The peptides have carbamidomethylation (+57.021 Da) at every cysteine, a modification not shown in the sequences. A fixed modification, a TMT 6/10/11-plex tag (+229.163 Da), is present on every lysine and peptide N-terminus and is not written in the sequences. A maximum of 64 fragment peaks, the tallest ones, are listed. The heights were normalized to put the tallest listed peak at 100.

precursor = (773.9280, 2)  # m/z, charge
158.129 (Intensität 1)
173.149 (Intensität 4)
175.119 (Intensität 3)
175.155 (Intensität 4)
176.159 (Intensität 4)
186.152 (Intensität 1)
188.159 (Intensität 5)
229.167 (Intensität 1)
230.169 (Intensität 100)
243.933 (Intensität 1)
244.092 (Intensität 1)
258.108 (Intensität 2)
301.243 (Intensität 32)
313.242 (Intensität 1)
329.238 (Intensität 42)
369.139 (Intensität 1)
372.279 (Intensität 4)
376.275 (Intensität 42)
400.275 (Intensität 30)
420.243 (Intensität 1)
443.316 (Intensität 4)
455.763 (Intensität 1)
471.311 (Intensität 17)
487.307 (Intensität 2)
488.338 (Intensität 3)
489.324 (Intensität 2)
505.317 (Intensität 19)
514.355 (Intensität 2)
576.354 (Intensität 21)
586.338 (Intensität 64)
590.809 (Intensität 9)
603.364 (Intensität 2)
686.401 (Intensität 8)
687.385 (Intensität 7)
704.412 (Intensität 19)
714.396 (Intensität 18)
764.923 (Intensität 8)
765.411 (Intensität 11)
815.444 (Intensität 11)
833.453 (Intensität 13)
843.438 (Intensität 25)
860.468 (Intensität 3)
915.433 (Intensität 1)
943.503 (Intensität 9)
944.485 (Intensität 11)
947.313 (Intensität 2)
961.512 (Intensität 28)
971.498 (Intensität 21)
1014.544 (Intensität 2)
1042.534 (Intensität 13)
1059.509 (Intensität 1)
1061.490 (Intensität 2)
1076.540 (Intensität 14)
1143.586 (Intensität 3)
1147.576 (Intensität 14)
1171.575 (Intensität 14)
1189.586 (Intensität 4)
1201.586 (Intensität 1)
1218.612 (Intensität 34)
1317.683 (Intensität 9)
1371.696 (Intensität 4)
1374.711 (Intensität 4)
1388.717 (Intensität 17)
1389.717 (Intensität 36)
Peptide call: VAADQEQAEK
Estimated probability: 99%
Alternative assignments: none
Mods: only the fixed ones; Intensity explained: 84%; Backbone bonds with an ion: 9 of 9; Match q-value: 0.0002; Protein: AAA+ ATPase domain-containing protein (CHLRE_14g627576v5, A0A2K3CYE9); Residues: 2784-2793; Organism: Chlamydomonas reinhardtii
Ions assigned: cleaved tag 230.169, internal DQ 244.092, internal QE 258.108, a1 301.243, b1 329.238, a2 372.279, y1 376.275, b2 400.275, a3 443.316, b3 471.311, y2-H2O 487.307, y2 505.317, y3 576.354, b4 586.338, y4-H2O 686.401, y4-NH3 687.385, y4 704.412, b5 714.396, precursor-H2O 2+ 764.923, precursor-NH3 2+ 765.411, y5-H2O 815.444, y5 833.453, b6 843.438, y6-H2O 943.503, y6-NH3 944.485, y6 961.512, b7 971.498, a8 1014.544, b8 1042.534, y7-NH3 1059.509, y7 1076.540, a9 1143.586, y8 1147.576, b9 1171.575, y9-NH3 1201.586, y9 1218.612

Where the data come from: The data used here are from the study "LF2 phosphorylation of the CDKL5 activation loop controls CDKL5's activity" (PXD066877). Taxon: Chlamydomonas reinhardtii. Recorded for this sample: method: TMT 6-plex, Q Exactive Plus. The digesting enzyme was trypsin. The method of fragmentation was HCD.